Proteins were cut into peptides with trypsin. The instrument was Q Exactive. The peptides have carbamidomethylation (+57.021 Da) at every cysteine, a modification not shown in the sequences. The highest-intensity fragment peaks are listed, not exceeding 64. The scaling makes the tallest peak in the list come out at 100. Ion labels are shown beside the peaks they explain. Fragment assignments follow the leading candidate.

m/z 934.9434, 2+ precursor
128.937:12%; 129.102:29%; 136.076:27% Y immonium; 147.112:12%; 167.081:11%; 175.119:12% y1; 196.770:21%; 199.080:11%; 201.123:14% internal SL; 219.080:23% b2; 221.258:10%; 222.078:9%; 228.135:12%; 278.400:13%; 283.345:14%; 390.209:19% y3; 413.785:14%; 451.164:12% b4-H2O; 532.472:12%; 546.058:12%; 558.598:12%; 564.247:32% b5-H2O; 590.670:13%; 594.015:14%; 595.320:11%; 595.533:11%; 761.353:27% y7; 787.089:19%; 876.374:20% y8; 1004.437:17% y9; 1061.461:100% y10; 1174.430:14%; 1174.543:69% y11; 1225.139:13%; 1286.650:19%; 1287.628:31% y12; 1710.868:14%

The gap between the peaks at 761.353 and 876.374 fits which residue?
The distance between the peaks is 115.021, which fits the residue mass of aspartate (D), 115.027.

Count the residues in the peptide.
Its length is 17 residues.

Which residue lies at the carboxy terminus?
R = arginine.

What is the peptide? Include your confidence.
SMYSLILGQDNAADQSR [99%]

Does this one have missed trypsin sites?
None were missed.

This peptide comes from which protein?
ER membrane protein complex subunit 3 (LOC127377869, A0A8P4KSI0), residues 350 to 366.

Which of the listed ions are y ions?
y1, y3, y7, y8, y9, y10, y11 and y12.

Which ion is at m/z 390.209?
The signal at m/z 390.209 is annotated y3: the last 3 residues (QSR), charge 1+.